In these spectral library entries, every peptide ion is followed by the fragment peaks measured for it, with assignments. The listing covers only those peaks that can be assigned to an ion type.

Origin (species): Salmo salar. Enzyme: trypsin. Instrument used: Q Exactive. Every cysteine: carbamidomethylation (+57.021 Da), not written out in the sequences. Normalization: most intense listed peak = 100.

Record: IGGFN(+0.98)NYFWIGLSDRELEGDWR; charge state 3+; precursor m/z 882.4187
159.09 3 [imm(W)]
171.11 9 [b2]
175.12 6 [y1]
205.10 1 [internal GF]
228.13 13 [b3]
262.12 2 [internal GGF]
283.14 1 [internal YF-CO]
311.14 1 [internal YF]
334.15 1 [internal FW]
344.17 4 [y2-NH3]
361.20 100 [y2]
377.14 4 [internal FN(+0.98)N]
393.14 2 [internal N(+0.98)NY]
425.18 2 [internal NYF]
490.23 1 [b5]
530.76 6 [y8 2+]
533.25 6 [y4]
540.21 2 [internal FN(+0.98)NY]
587.25 2 [b6-NH3]
631.79 2 [y10 2+]
662.29 1 [y5]
716.84 14 [y12 2+]
773.39 11 [y13 2+]
866.43 16 [y14 2+]
939.96 16 [y15 2+]
1021.49 17 [y16 2+]
1060.52 4 [y8]
1078.51 20 [y17 2+]
1127.52 5 [y18-NH3 2+]
1136.03 20 [y18 2+]
1209.57 3 [y19 2+]
1258.07 3 [y21-NH3 2+]
1266.59 10 [y21 2+]
1415.65 4 [y12-NH3]
1528.74 2 [y13-NH3]
Reliability: firm